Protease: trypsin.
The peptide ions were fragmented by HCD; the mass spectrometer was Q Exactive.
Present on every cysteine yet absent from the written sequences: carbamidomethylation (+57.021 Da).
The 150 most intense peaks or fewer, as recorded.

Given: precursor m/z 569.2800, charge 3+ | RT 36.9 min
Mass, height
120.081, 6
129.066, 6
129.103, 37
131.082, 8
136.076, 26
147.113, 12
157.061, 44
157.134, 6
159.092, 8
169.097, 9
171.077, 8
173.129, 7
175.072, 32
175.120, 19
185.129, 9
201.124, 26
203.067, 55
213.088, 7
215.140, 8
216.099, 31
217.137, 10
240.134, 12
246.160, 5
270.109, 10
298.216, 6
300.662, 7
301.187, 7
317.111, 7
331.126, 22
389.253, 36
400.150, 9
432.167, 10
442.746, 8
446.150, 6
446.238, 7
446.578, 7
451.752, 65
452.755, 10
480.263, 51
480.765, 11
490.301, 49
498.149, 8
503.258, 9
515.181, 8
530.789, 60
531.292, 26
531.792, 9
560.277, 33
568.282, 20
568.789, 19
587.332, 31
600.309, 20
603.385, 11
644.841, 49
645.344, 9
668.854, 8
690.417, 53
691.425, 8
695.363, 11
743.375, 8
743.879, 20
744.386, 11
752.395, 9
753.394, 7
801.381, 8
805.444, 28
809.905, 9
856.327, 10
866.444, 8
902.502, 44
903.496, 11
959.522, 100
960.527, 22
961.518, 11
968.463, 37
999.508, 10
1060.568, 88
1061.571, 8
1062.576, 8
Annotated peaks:
147.113: y(1)
389.253: y(4)
490.301: y(5)
603.385: y(6)
690.417: y(7)
805.444: y(8)
902.502: y(9)
451.752: y(9)²⁺
959.522: y(10)
480.263: y(10)²⁺
1060.568: y(11)
530.789: y(11)²⁺
587.332: y(12)²⁺
644.841: y(13)²⁺
695.363: y(14)²⁺
752.395: y(15)²⁺
809.905: y(16)²⁺
203.067: b(2)
317.111: b(3)
129.103: y(1)-H2O
442.746: y(9)-H2O²⁺
743.879: y(15)-NH3²⁺
801.381: y(16)-NH3²⁺
400.150: b(4)-H2O
515.181: b(5)-H2O
175.072: a(2)
173.129: int. SL-CO
201.124: int. SL
213.088: int. PD
215.140: int. IT
216.099: int. NT
270.109: int. GPD
331.126: int. DNT
480.765: y(10)²⁺ M+1
531.292: y(11)²⁺ M+1
531.792: y(11)²⁺ M+2
645.344: y(13)²⁺ M+1
691.425: y(7) M+1
744.386: y(15)-NH3²⁺ M+1
960.527: y(10) M+1
1061.571: y(11) M+1
1062.576: y(11) M+2
ID: SDNTDITGPDSLTGGKK [0.99]
Bonds covered: 14 of 16; Neutral mass: 1704.818 Da; Order taken from the database: G14-K16